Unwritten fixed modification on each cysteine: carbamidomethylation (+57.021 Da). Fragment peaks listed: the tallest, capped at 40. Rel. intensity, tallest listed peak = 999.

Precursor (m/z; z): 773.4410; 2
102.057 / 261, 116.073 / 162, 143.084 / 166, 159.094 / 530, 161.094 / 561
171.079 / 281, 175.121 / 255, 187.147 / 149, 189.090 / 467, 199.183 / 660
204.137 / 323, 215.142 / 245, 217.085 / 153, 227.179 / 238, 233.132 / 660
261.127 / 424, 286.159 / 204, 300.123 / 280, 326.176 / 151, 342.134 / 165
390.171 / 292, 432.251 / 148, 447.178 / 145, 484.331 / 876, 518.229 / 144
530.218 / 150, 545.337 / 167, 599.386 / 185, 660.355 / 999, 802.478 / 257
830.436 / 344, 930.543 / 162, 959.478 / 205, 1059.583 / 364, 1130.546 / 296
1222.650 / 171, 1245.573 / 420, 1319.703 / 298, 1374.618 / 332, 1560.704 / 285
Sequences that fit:
- IIPYEQGSILLDGK - secure
Elemental formula: C71H116N16O22; Mass error: +14.5 ppm; Matched intensity: 36%; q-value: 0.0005; Species: Brochothrix thermosphacta
Assigned peaks:
- immonium E, 102.057
- a_2, 199.183
- y_2, 204.137
- b_2, 227.179
- internal-PYE, 390.171
- y_4, 432.251
- internal-PYEQ, 518.229
- y_5, 545.337
- y_12^2, 660.355
- y_8, 802.478
- y_9, 930.543
- y_10, 1059.583
- y_11, 1222.650
- y_12, 1319.703

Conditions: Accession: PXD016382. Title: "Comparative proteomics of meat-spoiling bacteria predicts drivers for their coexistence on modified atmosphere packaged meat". Recorded for this sample: material: bacterial cells; medium: meat simulation medium; time: exponential growth phase. Enzymatic digestion was performed using trypsin. Tandem mass spectra were obtained on Q Exactive HF-X by means of HCD fragmentation.